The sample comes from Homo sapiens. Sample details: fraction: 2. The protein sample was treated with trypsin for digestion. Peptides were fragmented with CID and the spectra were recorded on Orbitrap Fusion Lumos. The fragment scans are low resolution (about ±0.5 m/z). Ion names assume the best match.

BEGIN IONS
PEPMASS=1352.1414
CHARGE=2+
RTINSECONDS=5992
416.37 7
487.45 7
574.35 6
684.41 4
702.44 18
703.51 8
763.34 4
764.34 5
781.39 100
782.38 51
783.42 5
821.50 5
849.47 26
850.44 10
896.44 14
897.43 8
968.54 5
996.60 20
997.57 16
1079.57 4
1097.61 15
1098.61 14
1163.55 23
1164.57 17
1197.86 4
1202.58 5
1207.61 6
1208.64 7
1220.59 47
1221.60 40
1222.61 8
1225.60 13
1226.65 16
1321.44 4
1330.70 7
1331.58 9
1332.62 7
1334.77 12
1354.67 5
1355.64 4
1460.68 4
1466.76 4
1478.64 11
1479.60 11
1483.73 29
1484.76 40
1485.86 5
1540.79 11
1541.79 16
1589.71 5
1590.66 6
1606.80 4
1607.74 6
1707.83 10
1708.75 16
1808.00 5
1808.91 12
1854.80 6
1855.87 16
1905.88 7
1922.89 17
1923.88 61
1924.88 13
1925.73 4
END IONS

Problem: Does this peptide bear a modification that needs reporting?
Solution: Yes, it carries a TMT 6/10/11-plex tag on the N-terminus.

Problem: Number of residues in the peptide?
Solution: It has 23 residues.

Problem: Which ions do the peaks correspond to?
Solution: 781.39 -> y7; 896.44 -> y8; 1163.55 -> y11; 1220.59 -> y12; 1478.64 -> y14; 1606.80 -> y15; 1707.83 -> y16; 1854.80 -> y17; 416.37 -> b2; 487.45 -> b3; 574.35 -> b4; 702.44 -> b5; 849.47 -> b6; 996.60 -> b7; 1097.61 -> b8; 1225.60 -> b9; 1354.67 -> b10; 1483.73 -> b11; 1540.79 -> b12; 1808.00 -> b15; 1922.89 -> b16; 763.34 -> y7-H2O; 764.34 -> y7-NH3; 1202.58 -> y12-H2O; 1331.58 -> y13-H2O; 1460.68 -> y14-H2O; 1589.71 -> y15-NH3; 684.41 -> b5-H2O; 1079.57 -> b8-H2O; 1207.61 -> b9-H2O; 1208.64 -> b9-NH3; 1466.76 -> b11-NH3; 1905.88 -> b16-NH3; 821.50 -> a6; 968.54 -> a7; 703.51 -> b5 M+1; 782.38 -> y7 M+1; 850.44 -> b6 M+1; 897.43 -> y8 M+1; 997.57 -> b7 M+1; 1164.57 -> y11 M+1; 1221.60 -> y12 M+1; 1355.64 -> b10 M+1; 1479.60 -> y14 M+1

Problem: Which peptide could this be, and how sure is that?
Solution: (+229.16)-SVASQFFTQEEGPGIDGMTTSER
Confidence: 0.99

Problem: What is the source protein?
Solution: Symplekin (SYMPK, Q92797), residues 13 to 35.